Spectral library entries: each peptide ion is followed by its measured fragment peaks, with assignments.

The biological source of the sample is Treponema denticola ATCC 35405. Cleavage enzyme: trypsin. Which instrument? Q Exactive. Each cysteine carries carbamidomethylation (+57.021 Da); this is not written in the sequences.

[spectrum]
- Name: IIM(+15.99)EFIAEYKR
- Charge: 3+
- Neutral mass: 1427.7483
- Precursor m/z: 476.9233
Product m/z  I(rel)  assignment
120.081  493  immonium F
129.102  418
136.076  147  immonium Y
169.134  68
175.119  633  y1
180.102  393
185.092  138
197.128  99
199.180  581  a2
213.088  86
226.082  67
226.119  62
227.176  109  b2
231.113  61
233.165  107
249.090  174  internal M(+15.99)E-CO
249.119  95
259.075  140  internal M(+15.99)E-H2O
261.126  111  internal IM(+15.99)
277.086  358  internal M(+15.99)E
277.117  69  internal EF
292.166  78  internal YK
294.145  71
303.213  118  y2
360.155  151
374.212  56  b3
390.169  86  internal IM(+15.99)E
419.244  66
424.154  310  internal M(+15.99)EF
449.252  74  y3-NH3
466.277  353  y3
595.320  288  y4
646.370  151
649.330  65  y5-NH3
666.357  999  y5
759.454  131
779.440  534  y6
926.509  408  y7
1055.552  293  y8
1065.541  64
How sure: 0.99

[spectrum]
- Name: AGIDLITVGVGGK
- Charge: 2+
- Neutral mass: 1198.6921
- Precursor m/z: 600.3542
Product m/z  I(rel)  assignment
120.081  321
129.066  114  b2
129.102  667  y1-H2O
130.086  155  y1-NH3
136.076  307
143.118  269  internal GI-CO
147.113  254  y1
171.113  169  internal GI
173.128  121  internal TV-CO
175.119  140
186.124  101  y2-H2O
187.144  143  internal IT-CO
197.128  319  internal IT-H2O
199.181  93
201.123  367  internal TV
204.134  201  y2
215.139  125  internal IT
229.118  515  internal ID
242.150  215  b3
258.145  215  internal TVG
261.156  939  y3
286.140  371  internal GID
310.212  130
311.173  108
342.203  168  internal IDL
357.176  636  b4
360.224  302  y4
371.229  160  internal ITVG
417.246  999  y5
425.239  371
442.261  127
470.254  97
516.314  416  y6
617.362  852  y7
708.476  237
724.446  120
730.446  463  y8
843.532  162  y9
878.579  153
958.555  257  y10
How sure: 0.99

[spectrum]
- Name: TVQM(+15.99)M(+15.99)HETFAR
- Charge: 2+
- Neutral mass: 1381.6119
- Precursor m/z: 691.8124
Product m/z  I(rel)  assignment
128.107  63
129.102  516
130.087  91
136.075  183
147.113  232
158.092  124  y1-NH3
173.129  999  a2
175.119  851  y1
195.076  58
201.123  211  b2
209.092  116
212.103  119
258.110  257
269.125  59
306.159  53
329.182  145  b3
380.690  123  y6(2+)
393.223  133  y3
418.171  59
435.201  498
494.272  268  y4
518.751  227
519.244  422
550.751  260
551.245  333
583.242  60  y9-NH3(2+)
623.315  365  y5
627.362  144
627.811  52
674.297  61
675.271  52
702.379  147
703.376  149
760.373  401  y6
843.409  309  y7-CH4SO
926.449  290
990.445  119  y8-CH4SO
1037.484  128
1054.505  233
1118.507  63  y9-CH4SO
How sure: 0.99

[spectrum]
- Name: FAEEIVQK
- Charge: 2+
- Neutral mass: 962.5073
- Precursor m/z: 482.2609
Product m/z  I(rel)  assignment
120.081  999  immonium F
129.102  178  y1-H2O
130.086  29  y1-NH3
147.113  48  y1
173.093  23  internal AE-CO
175.119  28
191.118  236  a2
197.165  22
201.087  53  internal AE
215.139  20  internal EI-CO
219.113  93  b2
228.134  47  internal VQ
239.151  23
240.134  32
241.083  27  internal EE-H2O
243.135  23  internal EI
257.161  76  y2-H2O
258.145  125  y2-NH3
259.092  102  internal EE
275.172  75  y2
326.171  16
330.129  76  internal AEE
339.204  16
354.166  41  internal EEI-H2O
372.177  70  internal EEI
374.239  76  y3
443.210  31
471.248  16  internal EEIV
487.323  34  y4
503.262  31
520.288  43
616.370  25  y5
621.340  24
678.359  19
722.383  100
727.405  14  y6-H2O
745.409  49  y6
816.446  36  y7
817.460  21
835.467  70
How sure: 0.99